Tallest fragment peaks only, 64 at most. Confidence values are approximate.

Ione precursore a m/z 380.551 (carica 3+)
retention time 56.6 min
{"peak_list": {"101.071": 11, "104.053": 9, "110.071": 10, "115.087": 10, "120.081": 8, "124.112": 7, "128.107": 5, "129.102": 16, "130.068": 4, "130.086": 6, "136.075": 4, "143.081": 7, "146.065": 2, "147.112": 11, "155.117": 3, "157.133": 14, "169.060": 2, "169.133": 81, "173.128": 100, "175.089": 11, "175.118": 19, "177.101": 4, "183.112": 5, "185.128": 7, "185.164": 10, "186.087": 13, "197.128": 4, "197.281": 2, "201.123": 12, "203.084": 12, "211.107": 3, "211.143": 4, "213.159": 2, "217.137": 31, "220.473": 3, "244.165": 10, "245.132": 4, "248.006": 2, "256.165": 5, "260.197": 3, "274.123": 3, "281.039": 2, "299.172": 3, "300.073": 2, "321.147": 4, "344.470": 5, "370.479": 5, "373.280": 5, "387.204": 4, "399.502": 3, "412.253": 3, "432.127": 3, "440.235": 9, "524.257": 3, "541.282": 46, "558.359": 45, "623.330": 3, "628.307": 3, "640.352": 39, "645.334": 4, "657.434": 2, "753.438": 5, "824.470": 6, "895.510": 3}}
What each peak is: 175.12 (y1), 440.24 (y3), 541.28 (y4), 640.35 (y5), 753.44 (y6), 824.47 (y7), 895.51 (y8), 299.17 (y8 3+), 245.13 (b2), 387.20 (b4), 524.26 (y4-NH3), 623.33 (y5-NH3), 217.14 (a2), 256.17 (internal AAI), 274.12 (internal MAA), 101.07 (Imm-Q), 104.05 (Imm-M), 110.07 (Imm-H)
Best match: LMAAIVTQHR (99%)
Modifications: none | Formula: C49H86N16O13S | Calculated monoisotopic mass: 1138.6281 Da | Intensity explained: 31% | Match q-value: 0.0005 | Source protein: Glycerol-3-phosphate acyltransferase (plsB, P58130) | Residues: 622-631 | Cleavage: one end was not made by the enzyme | Order taken from the database: L1-M2, Q8-H9

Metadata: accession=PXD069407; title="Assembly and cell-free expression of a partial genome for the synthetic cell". Experimental condition: material: cell-free expression reaction (PURE system); time: 16 h at 37 °C; extract: tryptic digest. Digested with trypsin. Spectrometer: Q Exactive.